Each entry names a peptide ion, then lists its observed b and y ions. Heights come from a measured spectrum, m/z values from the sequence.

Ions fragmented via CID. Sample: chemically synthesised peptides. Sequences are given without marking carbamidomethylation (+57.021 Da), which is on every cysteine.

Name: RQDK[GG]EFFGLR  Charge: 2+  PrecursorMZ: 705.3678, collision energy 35
285.1670/9.0 = b2
288.2030/5.0 = y2
320.1843/1.0 = y5(2+)
345.2245/8.0 = y3
384.7056/2.0 = y6(2+)
386.1908/3.0 = b5(2+)
400.1939/76.0 = b3
459.7250/8.0 = b6(2+)
492.2929/8.0 = y4
505.7745/3.0 = y7(2+)
533.2593/3.0 = b7(2+)
561.7700/4.0 = b8(2+)
563.2880/3.0 = y8(2+)
618.3120/11.0 = b9(2+)
627.3173/9.0 = y9(2+)
639.3613/56.0 = y5
642.3318/13.0 = b4
768.4039/9.0 = y6
771.3744/27.0 = b5
918.4428/9.0 = b6
1010.5418/100.0 = y7
1065.5112/11.0 = b7
1122.5327/9.0 = b8
1125.5687/15.0 = y8
1235.6167/21.0 = b9
1253.6273/13.0 = y9

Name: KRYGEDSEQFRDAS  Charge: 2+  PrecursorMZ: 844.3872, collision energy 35
285.2033/3.0 = b2
448.2667/2.0 = b3
505.2881/1.0 = b4
547.2491/2.0 = b9(2+)
595.2834/3.0 = y5
634.3307/12.0 = b5
698.8339/11.0 = b11(2+)
723.3420/12.0 = y6
749.3577/83.0 = b6
756.3473/100.0 = b12(2+)
780.3397/22.0 = y13(2+)
791.8658/13.0 = b13(2+)
836.3897/4.0 = b7
852.3846/4.0 = y7
939.4166/89.0 = y8
965.4323/15.0 = b8
1054.4436/12.0 = y9
1093.4908/4.0 = b9
1183.4862/1.0 = y10
1240.5593/7.0 = b10
1403.5709/14.0 = y12

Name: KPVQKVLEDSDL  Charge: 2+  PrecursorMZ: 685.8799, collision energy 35
226.1550/3.0 = b2
247.1288/2.0 = y2
325.2234/4.0 = b3
334.1609/2.0 = y3
397.2683/1.0 = b7(2+)
449.1878/4.0 = y4
453.2820/4.0 = b4
461.7896/4.0 = b8(2+)
519.3031/25.0 = b9(2+)
562.8192/13.0 = b10(2+)
573.3060/2.0 = y10(2+)
578.2304/6.0 = y5
581.3770/7.0 = b5
620.3326/100.0 = b11(2+)
621.8325/23.0 = y11(2+)
680.4454/2.0 = b6
691.3145/1.0 = y6
790.3829/3.0 = y7
793.5294/14.0 = b7
918.4778/5.0 = y8
922.5720/15.0 = b8
1037.5990/8.0 = b9
1046.5364/6.0 = y9
1124.6310/2.0 = b10
1145.6049/7.0 = y10
1242.6576/11.0 = y11

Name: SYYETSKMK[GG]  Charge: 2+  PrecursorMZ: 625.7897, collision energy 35
251.1026/24.0 = b2
261.1557/34.0 = y1
392.1962/46.0 = y2
414.1660/25.0 = b3
430.1953/1.0 = b7(2+)
495.7155/2.0 = b8(2+)
500.7420/76.0 = y7(2+)
520.2912/30.0 = y3
543.2086/27.0 = b4
582.2737/6.0 = y8(2+)
607.3232/100.0 = y4
644.2562/16.0 = b5
708.3709/99.0 = y5
731.2883/16.0 = b6
837.4135/58.0 = y6
859.3832/18.0 = b7
990.4237/38.0 = b8
1000.4768/65.0 = y7

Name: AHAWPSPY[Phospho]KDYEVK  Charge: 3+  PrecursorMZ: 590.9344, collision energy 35
209.1033/34.0 = b2
246.1812/24.0 = y2
280.1404/22.0 = b3
325.6559/2.0 = b6(2+)
375.2238/1.0 = y3
391.2082/2.0 = y6(2+)
466.2197/23.0 = b4
495.6971/3.0 = b8(2+)
512.7230/1.0 = y7(2+)
538.2871/25.0 = y4
559.7446/2.0 = b9(2+)
561.2494/71.0 = y8(2+)
563.2725/3.0 = b5
604.7654/6.0 = y9(2+)
617.2581/19.0 = b10(2+)
650.3045/17.0 = b6
653.3141/69.0 = y5
698.7897/5.0 = b11(2+)
746.3314/63.0 = y11(2+)
763.3110/51.0 = b12(2+)
781.4091/100.0 = y6
812.8452/7.0 = b13(2+)
990.3870/3.0 = b8
1024.4387/3.0 = y7
1121.4915/6.0 = y8
1208.5234/1.0 = y9
1233.5089/1.0 = b10
1305.5763/1.0 = y10

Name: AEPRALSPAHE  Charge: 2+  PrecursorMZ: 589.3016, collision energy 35
201.0870/2.0 = b2
285.1194/13.0 = y2
356.1565/2.0 = y3
447.2456/1.0 = b9(2+)
453.2092/12.0 = y4
454.2408/3.0 = b4
489.2618/100.0 = y9(2+)
515.7751/56.0 = b10(2+)
525.2780/15.0 = b5
540.2413/10.0 = y5
553.7831/6.0 = y10(2+)
638.3621/8.0 = b6
724.3624/3.0 = y7
725.3940/16.0 = b7
893.4839/35.0 = b9
977.5163/6.0 = y9
1030.5428/2.0 = b10

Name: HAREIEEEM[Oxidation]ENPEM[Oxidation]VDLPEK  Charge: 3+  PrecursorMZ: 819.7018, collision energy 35
368.6905/2.0 = b6(2+)
373.2082/37.0 = y3
433.2118/2.0 = b7(2+)
486.2922/27.0 = y4
488.7364/2.0 = y8(2+)
494.2470/1.0 = b4
497.7331/5.0 = b8(2+)
537.2628/31.0 = y9(2+)
571.2507/9.0 = b9(2+)
594.2843/7.0 = y10(2+)
601.3192/12.0 = y5
607.3311/5.0 = b5
635.7720/20.0 = b10(2+)
692.7935/100.0 = b11(2+)
700.3876/11.0 = y6
732.3232/3.0 = y12(2+)
736.3737/8.0 = b6
741.3199/6.0 = b12(2+)
796.8445/5.0 = y13(2+)
805.8412/7.0 = b13(2+)
847.4230/11.0 = y7
865.4163/8.0 = b7
879.3589/14.0 = b14(2+)
928.8931/18.0 = b15(2+)
976.4656/7.0 = y8
986.4066/49.0 = b16(2+)
994.4589/9.0 = b8
1042.9486/92.0 = b17(2+)
1073.5183/59.0 = y9
1091.4750/2.0 = b18(2+)
1125.0011/4.0 = y18(2+)
1141.4943/4.0 = b9
1155.9963/11.0 = b19(2+)
1160.5197/3.0 = y19(2+)
1187.5613/12.0 = y10
1270.5369/7.0 = b10
1316.6039/5.0 = y11
1384.5797/13.0 = b11

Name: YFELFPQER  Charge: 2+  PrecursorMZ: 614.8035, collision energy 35
304.1616/1.0 = y2
311.1390/25.0 = b2
432.2201/2.0 = y3
440.1816/28.0 = b3
459.7376/3.0 = y7(2+)
529.2729/100.0 = y4
533.2719/2.0 = y8(2+)
553.2657/39.0 = b4
676.3413/82.0 = y5
700.3341/46.0 = b5
789.4254/32.0 = y6
797.3868/1.0 = b6
918.4680/45.0 = y7
1054.4880/2.0 = b8

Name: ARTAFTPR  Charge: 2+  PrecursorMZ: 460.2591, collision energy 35
175.1190/83.3 = y1
200.6188/8.3 = b4(2+)
228.1455/69.4 = b2
272.1717/25.0 = y2
274.1530/2.8 = b5(2+)
296.1661/2.8 = y5(2+)
329.1932/16.7 = b3
346.6899/5.6 = y6(2+)
373.2194/33.3 = y3
400.2303/13.9 = b4
424.7405/25.0 = y7(2+)
520.2878/36.1 = y4
547.2987/22.2 = b5
591.3250/44.4 = y5
648.3464/80.6 = b6
692.3726/100.0 = y6
745.3992/27.8 = b7

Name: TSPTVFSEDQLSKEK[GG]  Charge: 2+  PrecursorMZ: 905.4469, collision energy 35
261.1557/15.0 = y1
286.1397/2.0 = b3
387.1874/6.0 = b4
390.1983/26.0 = y2
481.2511/1.0 = y7(2+)
486.2558/11.0 = b5
518.2933/50.0 = y3
589.2884/4.0 = y9(2+)
605.3253/84.0 = y4
633.3243/12.0 = b6
662.8226/10.0 = y10(2+)
712.3568/4.0 = y11(2+)
718.4094/39.0 = y5
720.3563/11.0 = b7
762.8807/3.0 = y12(2+)
775.3727/2.0 = b14(2+)
846.4680/32.0 = y6
849.3989/100.0 = b8
961.4949/33.0 = y7
964.4258/12.0 = b9
1090.5375/16.0 = y8
1092.4844/15.0 = b10
1177.5696/55.0 = y9
1205.5685/10.0 = b11
1292.6005/6.0 = b12
1324.6379/55.0 = y10
1420.6954/9.0 = b13
1423.7063/6.0 = y11
1524.7540/1.0 = y12
1549.7380/8.0 = b14